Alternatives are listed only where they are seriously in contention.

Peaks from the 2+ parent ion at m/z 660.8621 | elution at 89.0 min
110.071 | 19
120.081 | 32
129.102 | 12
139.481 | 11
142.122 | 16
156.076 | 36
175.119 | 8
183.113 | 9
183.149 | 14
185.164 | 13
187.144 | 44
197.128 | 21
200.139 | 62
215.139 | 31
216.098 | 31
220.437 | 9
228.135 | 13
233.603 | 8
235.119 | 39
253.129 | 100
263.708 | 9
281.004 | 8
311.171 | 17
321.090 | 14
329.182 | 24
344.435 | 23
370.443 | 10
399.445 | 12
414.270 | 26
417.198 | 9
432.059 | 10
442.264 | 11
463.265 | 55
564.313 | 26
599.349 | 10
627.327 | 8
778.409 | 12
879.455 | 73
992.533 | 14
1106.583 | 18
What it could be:
  ITNITDVTPIPH, probability 0.99
Monoisotopic mass: 1319.7085 Da
Share of listed intensity explained: 74%
Cleavages seen: 8 of 11
Neutral mass: 1319.710 Da
Specificity: one end was not made by the enzyme
Peak annotations: 110.071 [immonium H] | 156.076 [y1] | 187.144 [a2] | 197.128 [b2-H2O] | 200.139 [int(NI-CO)] | 215.139 [b2] | 216.098 [int(TN)] | 228.135 [int(NI)] | 235.119 [y2-H2O] | 253.129 [y2] | 311.171 [b3-H2O] | 329.182 [b3] | 414.270 [a4] | 417.198 [int(TDVT)] | 442.264 [b4] | 463.265 [y4] | 564.313 [y5] | 778.409 [y7] | 879.455 [y8] | 992.533 [y9] | 1106.583 [y10]

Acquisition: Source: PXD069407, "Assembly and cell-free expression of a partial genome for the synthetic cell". Sample details: material: cell-free expression reaction (PURE system); time: 16 h at 37 °C; extract: tryptic digest. Proteins were digested with trypsin. The instrument was Q Exactive.